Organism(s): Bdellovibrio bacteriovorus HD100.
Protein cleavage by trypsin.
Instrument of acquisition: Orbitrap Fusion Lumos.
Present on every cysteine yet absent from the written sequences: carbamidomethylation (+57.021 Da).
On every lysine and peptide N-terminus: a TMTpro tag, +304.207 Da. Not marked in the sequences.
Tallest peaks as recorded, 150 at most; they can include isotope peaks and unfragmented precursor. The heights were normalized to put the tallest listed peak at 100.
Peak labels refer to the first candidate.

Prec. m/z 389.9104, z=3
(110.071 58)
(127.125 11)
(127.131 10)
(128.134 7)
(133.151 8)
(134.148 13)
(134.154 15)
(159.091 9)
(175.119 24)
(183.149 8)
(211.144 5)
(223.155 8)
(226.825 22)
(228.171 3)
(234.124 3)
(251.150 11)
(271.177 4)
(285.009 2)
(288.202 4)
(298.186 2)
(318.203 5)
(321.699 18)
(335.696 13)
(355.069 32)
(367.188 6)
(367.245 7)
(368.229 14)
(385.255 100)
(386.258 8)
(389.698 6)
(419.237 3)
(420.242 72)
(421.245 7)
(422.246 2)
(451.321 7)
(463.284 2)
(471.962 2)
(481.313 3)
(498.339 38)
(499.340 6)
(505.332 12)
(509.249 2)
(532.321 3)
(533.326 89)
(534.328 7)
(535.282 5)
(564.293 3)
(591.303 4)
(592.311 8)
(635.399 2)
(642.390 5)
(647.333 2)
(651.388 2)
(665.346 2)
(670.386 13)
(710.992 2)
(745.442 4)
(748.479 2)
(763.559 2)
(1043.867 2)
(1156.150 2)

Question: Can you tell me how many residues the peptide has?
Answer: 7 amino acid residues.

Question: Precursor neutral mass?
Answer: M = (m/z − 1.00728) × 3 = 1166.709 Da.

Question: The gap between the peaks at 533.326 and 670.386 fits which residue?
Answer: That is a gap of 137.060, so it matches histidine (H) (residue mass 137.059).

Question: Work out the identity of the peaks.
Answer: 175.12 = y1, 288.20 = y2, 385.26 = y3, 498.34 = y4, 635.40 = y5, 318.20 = y5^2, 748.48 = y6, 420.24 = b1, 533.33 = b2, 670.39 = b3, 335.70 = b3^2, 271.18 = y2-NH3, 367.25 = y3-H2O, 368.23 = y3-NH3, 481.31 = y4-NH3, 505.33 = a2, 642.39 = a3, 183.15 = IP-CO internal, 211.14 = IP internal, 223.16 = LH-CO internal, 251.15 = LH internal, 110.07 = imm H, 127.13 = tag reporter, 127.13 = tag reporter, 128.13 = tag reporter, 133.15 = tag reporter, 134.15 = tag reporter, 134.15 = tag reporter, 386.26 = y3+i, 421.25 = b1+i, 422.25 = b1+2i, 499.34 = y4+i, 534.33 = b2+i

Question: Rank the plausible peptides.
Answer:
1. DLHIPIR, 0.99